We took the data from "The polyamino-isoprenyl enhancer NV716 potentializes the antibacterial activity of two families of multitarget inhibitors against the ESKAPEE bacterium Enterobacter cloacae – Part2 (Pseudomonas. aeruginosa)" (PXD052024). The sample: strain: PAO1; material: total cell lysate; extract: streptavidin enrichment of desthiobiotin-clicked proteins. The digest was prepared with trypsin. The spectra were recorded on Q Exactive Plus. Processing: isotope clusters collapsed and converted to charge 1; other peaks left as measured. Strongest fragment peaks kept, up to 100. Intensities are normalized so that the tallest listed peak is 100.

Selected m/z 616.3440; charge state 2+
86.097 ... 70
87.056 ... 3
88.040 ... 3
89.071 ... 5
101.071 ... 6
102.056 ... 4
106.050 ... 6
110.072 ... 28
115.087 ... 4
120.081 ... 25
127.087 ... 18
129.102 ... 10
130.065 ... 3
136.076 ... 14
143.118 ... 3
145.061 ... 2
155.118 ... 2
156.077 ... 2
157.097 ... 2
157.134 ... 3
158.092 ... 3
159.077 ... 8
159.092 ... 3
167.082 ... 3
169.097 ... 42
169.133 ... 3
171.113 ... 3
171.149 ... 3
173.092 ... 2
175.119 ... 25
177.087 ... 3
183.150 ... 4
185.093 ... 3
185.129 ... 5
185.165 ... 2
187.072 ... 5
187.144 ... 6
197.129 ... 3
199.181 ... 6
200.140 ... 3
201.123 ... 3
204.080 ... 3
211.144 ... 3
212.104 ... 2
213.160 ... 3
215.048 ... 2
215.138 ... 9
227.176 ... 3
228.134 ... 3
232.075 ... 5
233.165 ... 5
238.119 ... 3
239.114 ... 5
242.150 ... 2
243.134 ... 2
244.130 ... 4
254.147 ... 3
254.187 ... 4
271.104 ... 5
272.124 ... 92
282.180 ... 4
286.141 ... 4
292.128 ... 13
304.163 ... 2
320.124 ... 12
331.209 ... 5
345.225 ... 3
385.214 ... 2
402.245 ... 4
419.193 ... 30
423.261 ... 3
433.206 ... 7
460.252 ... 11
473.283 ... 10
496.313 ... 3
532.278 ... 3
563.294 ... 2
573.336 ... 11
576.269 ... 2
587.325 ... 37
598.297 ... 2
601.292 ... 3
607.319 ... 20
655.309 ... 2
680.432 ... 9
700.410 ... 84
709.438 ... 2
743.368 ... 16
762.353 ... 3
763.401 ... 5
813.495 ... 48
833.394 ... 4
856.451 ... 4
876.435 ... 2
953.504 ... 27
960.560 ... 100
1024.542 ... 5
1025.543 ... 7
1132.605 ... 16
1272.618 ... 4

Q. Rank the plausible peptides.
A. VD(+57.02)FILNAQVR
Estimated confidence: 0.85
Lower-ranked matches: something else, probability 0.15

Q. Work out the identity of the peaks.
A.
| m/z | ion |
|---|---|
| 175.119 | y1 |
| 402.245 | y3 |
| 473.283 | y4 |
| 587.325 | y5 |
| 700.410 | y6 |
| 813.495 | y7 |
| 960.560 | y8 |
| 1132.605 | y9 |
| 272.124 | b2 |
| 419.193 | b3 |
| 532.278 | b4 |
| 158.092 | y1-NH3 |
| 385.214 | y3-NH3 |
| 244.130 | a2 |
| 199.181 | internal IL-CO |
| 200.140 | internal LN-CO |
| 227.176 | internal IL |
| 228.134 | internal LN |
| 292.128 | internal D(+57.02)F-CO |
| 320.124 | internal D(+57.02)F |
| 433.206 | internal D(+57.02)FI |
| 86.097 | imm L/I |
| 87.056 | imm N |
| 101.071 | imm Q |
| 120.081 | imm F |

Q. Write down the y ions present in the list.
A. y1, y3, y4, y5, y6, y7, y8 and y9.

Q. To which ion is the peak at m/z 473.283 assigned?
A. That's y4 at m/z 473.283, in other words the last 4 residues (AQVR), charge 1+.

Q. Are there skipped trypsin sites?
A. Zero missed sites.

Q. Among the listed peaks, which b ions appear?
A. b2, b3 and b4.